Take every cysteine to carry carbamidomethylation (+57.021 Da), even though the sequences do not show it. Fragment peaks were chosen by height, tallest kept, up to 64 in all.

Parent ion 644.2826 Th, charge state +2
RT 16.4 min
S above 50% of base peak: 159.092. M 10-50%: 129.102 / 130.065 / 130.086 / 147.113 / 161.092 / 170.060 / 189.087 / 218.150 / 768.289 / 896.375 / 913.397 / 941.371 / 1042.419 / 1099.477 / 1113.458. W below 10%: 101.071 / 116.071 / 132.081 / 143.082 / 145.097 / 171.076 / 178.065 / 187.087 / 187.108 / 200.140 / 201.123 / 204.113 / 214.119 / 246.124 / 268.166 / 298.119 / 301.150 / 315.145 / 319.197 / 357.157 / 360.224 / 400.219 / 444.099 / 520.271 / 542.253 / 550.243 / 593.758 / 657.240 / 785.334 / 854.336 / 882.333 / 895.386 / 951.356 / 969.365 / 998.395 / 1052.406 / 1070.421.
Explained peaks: 147.113 [y1 +K] | 218.150 [y2 +A] | 319.197 [y3 +T] | 520.271 [y5 +NS] | 785.334 [y7 +QD[+21.9819]] | 913.397 [y8 +Q] | 1099.477 [y9 +W] | 550.243 [y9^2] | 593.758 [y10^2 +S] | 189.087 [b2 +TS] | 768.289 [b6] | 882.333 [b7 +N] | 969.365 [b8 +S] | 1070.421 [b9 +T] | 129.102 [y1-18] | 130.086 [y1-17] | 200.140 [y2-18] | 201.123 [y2-17] | 895.386 [y8-18] | 896.375 [y8-17] | 171.076 [b2-18] | 357.157 [b3-18] | 951.356 [b8-18] | 1052.406 [b9-18] | 161.092 [a2] | 854.336 [a7] | 941.371 [a8] | 1042.419 [a9] | 315.145 [internal-WQ] | 101.071 [imm. Q] | 159.092 [imm. W]
ID: TSWQQDNSTAK and a sodium ion in place of a proton (+21.982 Da), position not fixed by the fragments
Confidence: good
Neutral mass: 1286.551 Da

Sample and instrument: Digested with trypsin. Data acquired on Q Exactive.